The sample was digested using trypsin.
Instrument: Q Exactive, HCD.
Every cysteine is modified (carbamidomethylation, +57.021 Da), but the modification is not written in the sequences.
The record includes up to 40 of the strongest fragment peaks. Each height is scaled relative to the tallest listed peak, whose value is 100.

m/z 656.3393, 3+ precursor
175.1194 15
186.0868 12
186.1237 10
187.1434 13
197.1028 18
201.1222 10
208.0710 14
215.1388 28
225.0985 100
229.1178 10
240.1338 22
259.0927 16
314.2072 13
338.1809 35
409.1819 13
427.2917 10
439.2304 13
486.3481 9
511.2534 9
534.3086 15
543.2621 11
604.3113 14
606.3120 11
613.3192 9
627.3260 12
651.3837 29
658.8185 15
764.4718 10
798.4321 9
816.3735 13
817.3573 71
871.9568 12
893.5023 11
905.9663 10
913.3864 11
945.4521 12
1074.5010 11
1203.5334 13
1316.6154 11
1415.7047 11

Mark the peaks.
225.10 → b2
817.36 → y7
338.18 → b3
651.38 → b6
215.14 → int. IT
197.10 → a2
259.09 → y2-H2O
658.82 → y11(2+)
534.31 → b5-H2O
187.14 → int. IT-CO
439.23 → b4
409.18 → y7(2+)
314.21 → int. TIV
1203.53 → y10
627.33 → y16(3+)
871.96 → y15(2+)
945.45 → y8
1415.70 → y12
893.50 → b8
1316.62 → y11
1074.50 → y9
764.47 → b7
427.29 → int. ITIV
186.12 → int. GK

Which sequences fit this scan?
SHITIVLEEKPEGKEEE [very strong]